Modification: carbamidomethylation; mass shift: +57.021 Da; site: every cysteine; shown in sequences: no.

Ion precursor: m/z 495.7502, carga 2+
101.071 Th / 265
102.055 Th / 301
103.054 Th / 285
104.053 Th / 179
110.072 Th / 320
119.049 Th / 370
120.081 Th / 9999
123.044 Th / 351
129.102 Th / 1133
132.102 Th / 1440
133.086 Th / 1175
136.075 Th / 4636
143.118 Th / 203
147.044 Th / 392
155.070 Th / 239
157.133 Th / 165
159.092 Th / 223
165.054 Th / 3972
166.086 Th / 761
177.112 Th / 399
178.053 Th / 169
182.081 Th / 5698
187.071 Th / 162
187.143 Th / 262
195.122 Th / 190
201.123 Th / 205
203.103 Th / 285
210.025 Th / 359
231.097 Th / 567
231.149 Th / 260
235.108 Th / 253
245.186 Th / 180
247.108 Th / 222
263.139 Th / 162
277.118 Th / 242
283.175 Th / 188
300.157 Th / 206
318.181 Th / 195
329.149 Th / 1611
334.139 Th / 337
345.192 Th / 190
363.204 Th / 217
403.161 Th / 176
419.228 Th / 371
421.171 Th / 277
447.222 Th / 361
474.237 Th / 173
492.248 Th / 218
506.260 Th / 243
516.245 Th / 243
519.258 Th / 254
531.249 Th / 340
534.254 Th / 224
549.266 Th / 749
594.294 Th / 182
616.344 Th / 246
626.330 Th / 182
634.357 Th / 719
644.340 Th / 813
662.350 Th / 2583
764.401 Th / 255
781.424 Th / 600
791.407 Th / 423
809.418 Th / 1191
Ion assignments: 182.081 is y1 | 329.149 is y2 | 363.204 is b3 | 492.248 is b4 | 549.266 is b5 | 662.350 is b6 | 809.418 is b7 | 345.192 is b3-H2O | 474.237 is b4-H2O | 644.340 is b6-H2O | 791.407 is b7-H2O | 634.357 is a6 | 781.424 is a7 | 187.071 is int EG | 235.108 is int SF | 277.118 is int FE | 300.157 is int EGL | 318.181 is int GLF | 334.139 is int FEG | 421.171 is int SFEG | 447.222 is int FEGL | 102.055 is immonium E | 120.081 is immonium F | 136.075 is immonium Y
Proposed sequence: KSFEGLFY
Chance of being right: 0.99
Intensity explained: 65%
Protein: Clathrin heavy chain 1 (CLTC, Q00610)
Protein positions: 706-713
Precursor neutral mass: 989.486 Da

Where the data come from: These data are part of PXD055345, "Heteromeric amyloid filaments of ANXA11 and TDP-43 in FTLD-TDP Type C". Species of origin: Homo sapiens. Sample conditions: material: prefrontal cortex, sarkosyl-insoluble filament extract; clinical group: FTLD-TDP type C; extract: sarkosyl-insoluble, chymotrypsin digest; fraction: 1. Cleavage enzyme: chymotrypsin. MS/MS on Q Exactive Plus, fragmentation by HCD.